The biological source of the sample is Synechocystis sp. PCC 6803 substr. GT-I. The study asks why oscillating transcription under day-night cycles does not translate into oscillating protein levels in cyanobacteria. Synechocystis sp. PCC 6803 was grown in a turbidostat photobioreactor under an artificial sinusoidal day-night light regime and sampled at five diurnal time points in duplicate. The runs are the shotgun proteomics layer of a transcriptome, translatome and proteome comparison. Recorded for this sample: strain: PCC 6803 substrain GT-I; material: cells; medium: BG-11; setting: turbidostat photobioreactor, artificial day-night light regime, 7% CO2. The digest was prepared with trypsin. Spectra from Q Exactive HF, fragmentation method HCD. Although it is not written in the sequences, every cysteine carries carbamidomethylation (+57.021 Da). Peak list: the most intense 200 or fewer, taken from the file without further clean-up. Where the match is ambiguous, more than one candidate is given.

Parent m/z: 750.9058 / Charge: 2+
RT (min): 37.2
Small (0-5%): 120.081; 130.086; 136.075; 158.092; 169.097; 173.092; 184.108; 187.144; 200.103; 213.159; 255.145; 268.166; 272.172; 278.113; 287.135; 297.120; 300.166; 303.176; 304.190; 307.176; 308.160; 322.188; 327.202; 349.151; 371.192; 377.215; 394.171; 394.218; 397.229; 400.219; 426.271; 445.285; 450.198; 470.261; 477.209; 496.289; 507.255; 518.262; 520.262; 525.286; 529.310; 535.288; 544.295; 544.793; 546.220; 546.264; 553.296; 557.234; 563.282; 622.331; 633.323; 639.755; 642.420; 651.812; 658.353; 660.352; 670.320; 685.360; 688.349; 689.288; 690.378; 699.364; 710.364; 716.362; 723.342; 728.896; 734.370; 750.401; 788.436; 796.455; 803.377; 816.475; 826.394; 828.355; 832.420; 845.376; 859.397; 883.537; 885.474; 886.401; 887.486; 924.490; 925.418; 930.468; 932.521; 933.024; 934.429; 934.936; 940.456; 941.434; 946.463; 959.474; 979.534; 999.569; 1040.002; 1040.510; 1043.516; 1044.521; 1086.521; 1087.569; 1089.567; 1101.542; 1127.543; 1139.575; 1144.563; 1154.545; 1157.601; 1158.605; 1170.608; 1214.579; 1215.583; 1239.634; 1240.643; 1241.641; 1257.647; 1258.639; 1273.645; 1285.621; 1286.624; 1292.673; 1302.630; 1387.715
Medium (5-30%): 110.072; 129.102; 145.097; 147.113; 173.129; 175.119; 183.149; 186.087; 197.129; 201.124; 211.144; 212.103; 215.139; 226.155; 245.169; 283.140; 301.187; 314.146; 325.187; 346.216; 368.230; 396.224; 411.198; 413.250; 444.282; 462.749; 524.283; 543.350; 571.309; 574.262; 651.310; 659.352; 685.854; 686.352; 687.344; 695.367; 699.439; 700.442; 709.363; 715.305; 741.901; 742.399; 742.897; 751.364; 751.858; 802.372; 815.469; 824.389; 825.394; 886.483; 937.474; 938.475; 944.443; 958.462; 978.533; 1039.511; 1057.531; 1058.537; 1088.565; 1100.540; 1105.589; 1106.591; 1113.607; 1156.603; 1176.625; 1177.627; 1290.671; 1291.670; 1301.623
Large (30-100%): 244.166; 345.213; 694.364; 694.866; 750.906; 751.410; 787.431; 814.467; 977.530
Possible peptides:
- LPNAQYN[Deamidated]GVVVTPK (prob. 99%)
Chemical formula: C68H109N17O21; Intensity explained: 72%; Protein match: Slr0552 protein (slr0552, Q55514); Position in protein: 107-120; Organism: Synechocystis sp.; Order not fixed by the main ion series: none
Ions assigned: 244.166 y2, 750.906 p++, 694.364 y13++, 977.530 y9, 345.213 y3, 814.467 y8, 751.410 p++ 13C, 694.866 y13++ 13C, 183.149 a2, 283.140 int PNA, 212.103 int PN, 699.439 y7, 1176.625 y11, 1105.589 y10, 211.144 b2, 978.533 y9 13C, 1290.671 y12, 524.283 b5, 411.198 int PNAQ, 396.224 b4, 325.187 b3, 226.155 y2-H2O, 742.399 p-NH3++, 958.462 b9, 815.469 y8 13C, 147.113 y1, 1291.670 y12 13C, 1177.627 y11 13C, 1057.531 b10, 129.102 y1-H2O, 695.367 y13++ 13C2, 1088.565 y10-NH3, 543.350 y5, 574.262 int PNAQY, 1106.591 y10 13C, 245.169 y2 13C, 802.372 b7, 368.230 a4, 444.282 y4, 685.854 y13-NH3++, 687.344 b6, 1156.603 b11, 742.897 p-NH3++ 13C, 659.352 a6, 201.124 int VT, 186.087 int NA, 173.129 int VT-CO, 314.146 int NAQ, 741.901 p-H2O++, 700.442 y7 13C, 1058.537 b10 13C, 346.216 y3 13C, 686.352 y13-NH3++ 13C, 1039.511 b10-H2O, 158.092 int NA-CO, 200.103 int AQ, 507.255 b5-NH3, 1239.634 b12-H2O, 1257.647 b12, 136.075 Y immonium, 1040.510 b10-H2O 13C, 685.360 y13-H2O++, 959.474 b9 13C, 426.271 y4-H2O, 1089.567 y10-NH3 13C, 496.289 a5, 689.288 int PNAQYN[Deamidated], 1240.643 b12-H2O 13C, 130.086 y1-NH3, 796.455 y8-H2O, 525.286 b5 13C, 859.397 b8, 1157.601 b11 13C, 979.534 y9 13C2, 941.434 b9-NH3, 803.377 b7 13C, 184.108 int PN-CO, 1158.605 b11 13C2, 553.296 y10++, 670.320 b6-NH3, 371.192 int N[Deamidated]GVV, 1273.645 y12-NH3, 308.160 b3-NH3, 307.176 b3-H2O, 642.420 y6, 688.349 b6 13C, 1139.575 b11-NH3, 1387.715 y13, 477.209 int NAQY, 327.202 y3-H2O, 816.475 y8 13C2, 544.295 y10-H2O++, 660.352 a6 13C, 1087.569 y10-H2O, 940.456 b9-H2O, 1292.673 y12 13C2, 397.229 b4 13C, 445.285 y4 13C, 544.793 y10-H2O++ 13C, 930.468 a9, 1241.641 b12-H2O 13C2